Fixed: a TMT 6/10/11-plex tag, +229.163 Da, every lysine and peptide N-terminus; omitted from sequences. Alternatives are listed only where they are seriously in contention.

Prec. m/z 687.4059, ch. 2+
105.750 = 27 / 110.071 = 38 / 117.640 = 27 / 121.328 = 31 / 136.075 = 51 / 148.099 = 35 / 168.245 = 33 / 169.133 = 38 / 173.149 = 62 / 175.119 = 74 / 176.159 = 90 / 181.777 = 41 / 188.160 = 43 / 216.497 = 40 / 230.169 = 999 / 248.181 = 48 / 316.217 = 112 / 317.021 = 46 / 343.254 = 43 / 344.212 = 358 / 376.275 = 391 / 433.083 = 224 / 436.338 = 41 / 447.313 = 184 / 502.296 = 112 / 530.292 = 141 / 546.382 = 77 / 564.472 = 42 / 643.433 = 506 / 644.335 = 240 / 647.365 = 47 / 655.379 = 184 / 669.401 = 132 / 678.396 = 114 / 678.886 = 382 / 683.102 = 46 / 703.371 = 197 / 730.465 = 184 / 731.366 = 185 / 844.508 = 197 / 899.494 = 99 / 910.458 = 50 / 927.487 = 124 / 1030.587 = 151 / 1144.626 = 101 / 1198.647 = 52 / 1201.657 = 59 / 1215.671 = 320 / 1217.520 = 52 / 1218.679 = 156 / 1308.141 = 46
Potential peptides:
* NWNSPVAK - 90%
Modified residues: only the fixed ones
Calculated monoisotopic mass: 1372.7869 Da
Matched intensity: 68%
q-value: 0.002
Source protein: Aspartate--tRNA ligase, mitochondrial (DARS2, A0A8C0M1N0)
Taxon: Canis lupus
Measured neutral mass: 1372.797 Da
Order not shown by the fragments: none
Identified fragments: y1 (376.28), y2 (447.31), y3 (546.38), y4 (643.43), y5 (730.47), y6 (844.51), y7 (1030.59), b1 (344.21), b2 (530.29), b3 (644.34), b4 (731.37), b6 (927.49), b6-NH3 (910.46), a1 (316.22), a2 (502.30), a4 (703.37), a6 (899.49), p-H2O++ (678.40), p-NH3++ (678.89), tag ion (230.17)

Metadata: Origin (species): Canis lupus familiaris. Sample conditions: strain: MDCK-II. Protease for the digest: trypsin. The spectra were recorded on Orbitrap Fusion Lumos.